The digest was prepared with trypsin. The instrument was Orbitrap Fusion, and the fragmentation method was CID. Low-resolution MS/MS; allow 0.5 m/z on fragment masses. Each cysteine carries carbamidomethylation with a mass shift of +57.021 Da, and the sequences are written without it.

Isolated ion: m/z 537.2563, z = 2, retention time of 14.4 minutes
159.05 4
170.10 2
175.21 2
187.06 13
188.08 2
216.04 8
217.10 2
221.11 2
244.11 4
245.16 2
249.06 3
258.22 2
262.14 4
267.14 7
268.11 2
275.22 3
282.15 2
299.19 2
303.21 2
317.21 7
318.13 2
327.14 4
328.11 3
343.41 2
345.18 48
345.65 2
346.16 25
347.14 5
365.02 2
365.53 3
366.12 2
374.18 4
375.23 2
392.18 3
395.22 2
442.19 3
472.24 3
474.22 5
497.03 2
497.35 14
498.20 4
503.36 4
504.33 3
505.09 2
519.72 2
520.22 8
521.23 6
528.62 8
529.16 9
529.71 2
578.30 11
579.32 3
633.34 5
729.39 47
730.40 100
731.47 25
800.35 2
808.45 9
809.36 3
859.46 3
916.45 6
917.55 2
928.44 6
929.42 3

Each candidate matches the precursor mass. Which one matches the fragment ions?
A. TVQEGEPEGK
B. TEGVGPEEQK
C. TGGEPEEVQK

C = TGGEPEEVQK.

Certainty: 0.99
Fragment annotation: 275.22 y2+; 374.18 y3+; 503.36 y4+; 729.39 y6+; 159.05 b2+; 216.04 b3+; 345.18 b4+; 442.19 b5+; 327.14 b4-H2O+; 529.16 precursor-NH3++